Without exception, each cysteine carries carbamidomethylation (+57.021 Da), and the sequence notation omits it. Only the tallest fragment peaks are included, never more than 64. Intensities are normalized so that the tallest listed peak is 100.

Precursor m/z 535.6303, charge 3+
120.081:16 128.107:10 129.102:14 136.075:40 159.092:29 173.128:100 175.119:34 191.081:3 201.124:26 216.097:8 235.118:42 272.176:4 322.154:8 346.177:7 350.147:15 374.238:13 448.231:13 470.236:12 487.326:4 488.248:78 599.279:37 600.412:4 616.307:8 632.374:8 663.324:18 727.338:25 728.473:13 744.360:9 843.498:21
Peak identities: [(129.10, "y1-H2O"), (235.12, "b2"), (374.24, "y4"), (448.23, "b5"), (487.33, "y5"), (600.41, "y6"), (663.32, "b7"), (728.47, "y8"), (843.50, "y9")]
Best candidate: HPGGVSQVDGALIGGLK
ID confidence: 0.99
Mods: none | Elemental formula: C70H117N21O22 | Intensity explained: 23% | Protein: Carbohydrate-selective porin (oprB-II, Q88MX3) | Residues: 423-439 | Organism: Pseudomonas putida | Observed mass: 1603.869 Da | Residues the ladder does not order: H1-P2, G3-V5, S6-Q7, G10-A11, G14-K17

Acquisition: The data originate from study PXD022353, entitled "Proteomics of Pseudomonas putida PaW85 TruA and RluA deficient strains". Sampled organism(s): Pseudomonas putida KT2440. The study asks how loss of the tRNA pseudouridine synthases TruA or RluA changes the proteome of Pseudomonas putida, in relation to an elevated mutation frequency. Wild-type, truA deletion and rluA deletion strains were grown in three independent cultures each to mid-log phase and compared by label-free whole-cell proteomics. Conditions of this sample: strain: PaW85 (KT2440 isogenic); material: whole cells; genotype: truA deletion; medium: M9 glucose + casamino acids; time: mid-log phase. Digestion was done with trypsin. Tandem mass spectra were obtained on LTQ Orbitrap XL.